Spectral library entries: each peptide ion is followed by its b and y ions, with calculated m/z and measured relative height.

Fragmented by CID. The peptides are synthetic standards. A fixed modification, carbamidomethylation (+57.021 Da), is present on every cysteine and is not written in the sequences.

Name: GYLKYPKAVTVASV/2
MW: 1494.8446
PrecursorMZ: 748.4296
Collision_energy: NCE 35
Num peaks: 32
221.092 4 b2
276.155 4 y3
334.176 26 b3
375.224 3 y4
387.740 3 y8 2+
436.266 3 y9 2+
461.263 3 b8 2+
462.271 27 b4
476.271 11 y5
510.797 8 b9 2+
517.798 5 y10 2+
561.321 12 b10 2+
575.340 8 y6
581.845 19 y11 2+
610.856 29 b11 2+
625.334 81 b5
638.387 15 y12 2+
646.377 78 y7
689.890 100 b13 2+
719.919 11 y13 2+
722.387 12 b6
774.472 7 y8
850.482 33 b7
871.525 96 y9
921.519 12 b8
1020.588 47 b9
1034.588 82 y10
1121.635 25 b10
1162.683 21 y11
1220.704 26 b11
1275.767 1 y12
1291.741 16 b12

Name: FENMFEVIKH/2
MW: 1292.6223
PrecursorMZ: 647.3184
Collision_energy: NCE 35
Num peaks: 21
277.118 20 b2
284.172 12 y2
313.187 2 y5 2+
386.721 2 y6 2+
391.161 20 b3
397.256 9 y3
452.241 2 y7 2+
496.324 12 y4
509.263 66 y8 2+
522.202 11 b4
569.784 9 b9 2+
573.784 22 y9 2+
625.367 100 y5
669.270 5 b5
772.435 45 y6
798.313 6 b6
897.381 12 b7
903.476 18 y7
1010.465 26 b8
1017.519 31 y8
1138.560 15 b9

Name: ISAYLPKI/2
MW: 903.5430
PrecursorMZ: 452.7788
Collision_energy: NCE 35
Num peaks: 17
132.102 1 y1
201.123 30 b2
235.670 1 y4 2+
260.197 3 y2
272.160 4 b3
352.721 6 y6 2+
357.250 37 y3
387.231 10 b7 2+
396.237 19 y7 2+
435.224 20 b4
470.334 23 y4
548.308 14 b5
633.397 34 y5
645.361 2 b6
704.434 100 y6
773.456 12 b7
791.466 42 y7

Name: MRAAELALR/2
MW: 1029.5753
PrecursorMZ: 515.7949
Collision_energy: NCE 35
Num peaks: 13
175.119 18 y1
288.203 19 y2
359.186 7 b3
372.197 2 b7 2+
428.739 1 b8 2+
430.223 5 b4
450.275 7 y8 2+
472.324 48 y4
559.266 34 b5
601.367 7 y5
672.404 28 y6
743.441 100 y7
856.471 41 b8

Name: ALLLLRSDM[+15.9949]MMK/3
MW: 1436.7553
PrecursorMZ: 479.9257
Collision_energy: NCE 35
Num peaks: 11
185.128 8 b2
298.213 4 b3
340.745 2 b6 2+
411.297 2 b4
457.698 2 y7 2+
514.240 13 y8 2+
515.292 2 b9 2+
570.782 23 y9 2+
627.324 100 y10 2+
683.866 2 y11 2+
758.288 2 y6

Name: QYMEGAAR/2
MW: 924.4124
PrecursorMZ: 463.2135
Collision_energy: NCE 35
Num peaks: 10
175.119 7 y1
246.156 45 y2
292.129 8 b2
317.193 34 y3
374.215 100 y4
423.170 4 b3
503.257 53 y5
552.212 3 b4
634.298 27 y6
797.361 1 y7

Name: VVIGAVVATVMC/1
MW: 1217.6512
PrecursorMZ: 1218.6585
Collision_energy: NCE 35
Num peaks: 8
440.287 7 b5
539.355 36 b6
638.424 36 b7
680.311 7 y6
709.461 43 b8
810.508 79 b9
909.577 100 b10
1040.617 93 b11

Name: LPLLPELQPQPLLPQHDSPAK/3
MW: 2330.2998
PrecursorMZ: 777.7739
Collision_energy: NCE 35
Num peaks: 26
324.228 10 b3
402.235 3 y4
437.312 7 b4
440.220 5 y8 2+
496.762 1 y9 2+
601.830 6 y11 2+
654.321 1 y6
663.408 3 b6
714.386 13 y13 2+
834.957 3 y15 2+
879.432 23 y8
899.478 1 y16 2+
904.550 16 b8
908.030 1 b16 2+
948.005 100 y17 2+
965.543 4 b17 2+
992.516 4 y9
1004.547 8 y18 2+
1009.060 1 b18 2+
1061.089 7 y19 2+
1109.615 1 y20 2+
1129.662 9 b10
1202.653 13 y11
1339.798 1 b12
1427.764 3 y13
1452.882 1 b13

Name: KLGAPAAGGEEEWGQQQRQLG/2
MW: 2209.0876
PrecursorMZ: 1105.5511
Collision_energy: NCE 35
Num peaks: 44
370.245 10 b4
467.298 3 b5
473.283 12 y4
538.335 7 b6
555.775 3 b12 2+
601.342 15 y5
609.372 18 b7
666.393 10 b8
723.415 10 b9
729.400 28 y6
741.355 12 b15 2+
744.347 5 y12 2+
801.369 5 y14 2+
836.887 12 y15 2+
852.457 18 b10
857.459 18 y7
869.413 13 b17 2+
872.406 27 y16 2+
914.480 87 y8
920.932 87 y17 2+
947.464 28 b18 2+
956.451 27 y18 2+
981.500 28 b11
984.962 28 y19 2+
1011.493 30 b19 2+
1041.504 53 y20 2+
1068.035 52 b20 2+
1100.560 5 y9
1110.543 3 b12
1229.602 50 y10
1296.622 23 b13
1353.643 8 b14
1358.645 45 y11
1481.702 18 b15
1487.687 12 y12
1544.709 30 y13
1601.730 83 y14
1609.760 10 b16
1672.767 30 y15
1737.819 8 b17
1743.804 8 y16
1840.857 100 y17
1911.894 7 y18
1968.916 8 y19